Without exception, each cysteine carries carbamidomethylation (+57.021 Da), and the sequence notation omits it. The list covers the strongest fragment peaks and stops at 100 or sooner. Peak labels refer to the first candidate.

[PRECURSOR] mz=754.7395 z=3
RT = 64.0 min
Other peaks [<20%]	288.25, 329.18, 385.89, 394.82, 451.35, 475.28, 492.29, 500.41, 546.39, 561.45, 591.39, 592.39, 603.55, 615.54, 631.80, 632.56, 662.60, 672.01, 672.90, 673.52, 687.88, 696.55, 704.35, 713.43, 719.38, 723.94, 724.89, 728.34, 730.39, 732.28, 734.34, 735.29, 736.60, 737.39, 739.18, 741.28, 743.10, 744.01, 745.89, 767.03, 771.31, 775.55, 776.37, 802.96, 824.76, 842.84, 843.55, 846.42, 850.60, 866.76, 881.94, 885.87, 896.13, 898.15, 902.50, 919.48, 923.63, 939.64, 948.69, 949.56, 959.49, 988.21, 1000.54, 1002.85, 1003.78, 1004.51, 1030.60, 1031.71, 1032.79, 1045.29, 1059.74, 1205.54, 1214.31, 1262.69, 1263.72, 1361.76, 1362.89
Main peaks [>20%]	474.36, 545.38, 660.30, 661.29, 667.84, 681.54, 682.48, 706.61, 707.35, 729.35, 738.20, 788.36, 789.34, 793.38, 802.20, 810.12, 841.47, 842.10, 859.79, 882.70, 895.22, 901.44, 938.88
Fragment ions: {"y2": 288.25, "y4": 474.36, "y5": 545.38, "y6": 660.30, "y7": 788.36, "y7^2": 394.82, "y8": 901.44, "y8^2": 451.35, "y9": 1000.54, "y14^2": 775.55, "y16^2": 881.94, "y17^2": 938.88, "y19^2": 1059.74, "b7": 713.43, "b12": 1262.69, "b12^2": 631.80, "b13": 1361.76, "b13^2": 681.54, "b14^2": 738.20, "b15^2": 802.20, "b16^2": 859.79, "b17^2": 895.22, "b18^2": 923.63, "b19^2": 988.21, "a9": 919.48, "b16-H2O^2 or b8": 850.60, "y4 isotope": 475.28, "y5 isotope": 546.39, "y6 isotope": 661.29, "y7 isotope": 789.34, "y8 isotope": 902.50, "b12 isotope": 1263.72, "b13 isotope": 1362.89}
Rank 1: GSLELNVHPSVEVIQDAGELR
Confidence: 99%
PTMs: none; Precursor mass error: +13.9 ppm; Bonds covered: 12 of 20; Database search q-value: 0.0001; Measured neutral mass: 2261.197 Da; Residues whose order the peaks leave open: G1-S2, L3-E4, N6-V7, H8-E12, L20-R21

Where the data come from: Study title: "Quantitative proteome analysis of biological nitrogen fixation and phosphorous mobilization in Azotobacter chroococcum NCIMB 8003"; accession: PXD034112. Recorded for this sample: organism: Azotobacter chroococcum; strain: NCIMB 8003; material: cells. Protease: trypsin. Run on Orbitrap Fusion, fragmented with CID. Fragments were measured at unit resolution, so match them within 0.5 m/z.